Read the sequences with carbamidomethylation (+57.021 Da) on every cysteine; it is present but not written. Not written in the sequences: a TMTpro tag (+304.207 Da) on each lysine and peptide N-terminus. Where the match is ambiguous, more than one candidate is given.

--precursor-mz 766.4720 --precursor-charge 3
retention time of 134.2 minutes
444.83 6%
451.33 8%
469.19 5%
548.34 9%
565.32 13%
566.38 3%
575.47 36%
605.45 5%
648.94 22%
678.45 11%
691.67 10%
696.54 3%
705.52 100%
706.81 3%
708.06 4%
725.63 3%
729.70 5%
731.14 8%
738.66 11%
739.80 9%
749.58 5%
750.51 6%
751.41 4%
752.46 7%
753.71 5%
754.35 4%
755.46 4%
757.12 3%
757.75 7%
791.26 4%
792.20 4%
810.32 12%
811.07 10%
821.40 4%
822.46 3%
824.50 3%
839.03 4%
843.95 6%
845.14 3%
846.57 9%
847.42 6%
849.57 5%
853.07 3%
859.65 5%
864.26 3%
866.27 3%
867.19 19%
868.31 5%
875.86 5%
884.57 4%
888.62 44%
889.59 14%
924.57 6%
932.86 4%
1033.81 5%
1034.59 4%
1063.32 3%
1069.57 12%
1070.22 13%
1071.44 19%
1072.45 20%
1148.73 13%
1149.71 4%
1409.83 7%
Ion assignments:
451.33	y1 +K
565.32	y2 +N
678.45	y3 +L
888.62	y5 +PL
444.83	y5++
1148.73	y7 +FL
648.94	b6++
1409.83	b7 +L
705.52	b7++
810.32	b9++ +PL
867.19	b10++ +L
548.34	y2-NH3
849.57	b2-NH3
566.38	y2 iso1
889.59	y5 iso1
Match: EKAPDFLPLLNK - secure
Share of listed intensity explained: 47%
Backbone bonds with an ion: 6 of 11
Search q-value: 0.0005
Source protein: Protein XRP2 (RP2, O75695)
Location: 283-294

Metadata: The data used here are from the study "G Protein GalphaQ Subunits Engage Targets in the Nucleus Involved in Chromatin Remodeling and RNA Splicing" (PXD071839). Origin (species): Homo sapiens. Conditions of this sample: strain: HEK293A; material: cells; extract: streptavidin pulldown of biotinylated proteins; multiplexed conditions: Galphaq(Q209L)-TurboID, Galphaq(wild type)-TurboID, TurboID-CaaX control. The sample was digested using trypsin. Data were collected with CID fragmentation on Orbitrap Fusion. Fragment tolerance: 0.5 m/z.